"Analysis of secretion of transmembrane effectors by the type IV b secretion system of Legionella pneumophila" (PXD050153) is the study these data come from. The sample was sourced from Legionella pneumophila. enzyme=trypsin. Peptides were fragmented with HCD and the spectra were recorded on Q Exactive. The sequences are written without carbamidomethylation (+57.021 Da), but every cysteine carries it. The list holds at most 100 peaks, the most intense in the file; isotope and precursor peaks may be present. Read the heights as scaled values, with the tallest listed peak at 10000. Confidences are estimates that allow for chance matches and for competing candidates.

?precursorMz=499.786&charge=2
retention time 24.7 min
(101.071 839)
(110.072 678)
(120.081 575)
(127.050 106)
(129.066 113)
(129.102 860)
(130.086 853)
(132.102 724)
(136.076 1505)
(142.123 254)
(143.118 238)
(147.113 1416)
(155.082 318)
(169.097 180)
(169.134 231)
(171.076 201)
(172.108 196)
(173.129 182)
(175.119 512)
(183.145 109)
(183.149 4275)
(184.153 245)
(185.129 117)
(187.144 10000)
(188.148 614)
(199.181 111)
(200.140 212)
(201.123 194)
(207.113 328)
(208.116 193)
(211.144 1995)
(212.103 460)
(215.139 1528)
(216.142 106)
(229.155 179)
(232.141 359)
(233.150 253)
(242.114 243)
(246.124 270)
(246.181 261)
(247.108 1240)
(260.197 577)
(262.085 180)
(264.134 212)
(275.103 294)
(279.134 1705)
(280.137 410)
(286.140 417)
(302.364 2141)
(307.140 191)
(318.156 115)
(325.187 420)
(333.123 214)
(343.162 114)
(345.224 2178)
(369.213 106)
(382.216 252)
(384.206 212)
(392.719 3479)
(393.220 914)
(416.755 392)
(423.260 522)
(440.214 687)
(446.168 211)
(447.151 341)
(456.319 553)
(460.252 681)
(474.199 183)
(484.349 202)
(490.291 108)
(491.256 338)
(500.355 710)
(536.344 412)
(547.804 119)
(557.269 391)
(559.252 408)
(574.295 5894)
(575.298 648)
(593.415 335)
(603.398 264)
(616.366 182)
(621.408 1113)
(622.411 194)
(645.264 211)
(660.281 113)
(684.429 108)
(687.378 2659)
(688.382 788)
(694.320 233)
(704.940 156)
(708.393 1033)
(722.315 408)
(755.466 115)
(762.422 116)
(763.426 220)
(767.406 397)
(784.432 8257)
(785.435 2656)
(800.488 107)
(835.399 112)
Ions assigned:
- 175.119: y1 +R
- 232.141: y2 +G
- 345.224: y3 +I
- 460.252: y4 +D
- 574.295: y5 +N
- 687.378: y6 +L
- 784.432: y7 +P
- 392.719: y7²⁺
- 215.139: b2 +TI
- 557.269: y5-NH3
- 279.134: y5-NH3²⁺
- 767.406: y7-NH3
- 384.206: y7-NH3²⁺
- 187.144: a2
- 183.149: int IP-CO
- 211.144: int IP
- 286.140: int DIG
- 325.187: int PLN
- 343.162: int LND
- 440.214: int PLND
- 184.153: int IP-CO+i
- 188.148: a2+i
- 216.142: b2+i
- 393.220: y7²⁺+i
- 575.298: y5+i
- 688.382: y6+i
- 785.435: y7+i
ID: TIPLNDIGR
ID confidence: very high
Modified residues: none
Formula: C43H75N13O14
Monoisotopic mass: 997.5556 Da
Cleavages seen: 7 of 8
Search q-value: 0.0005
Residues the ladder does not order: T1-I2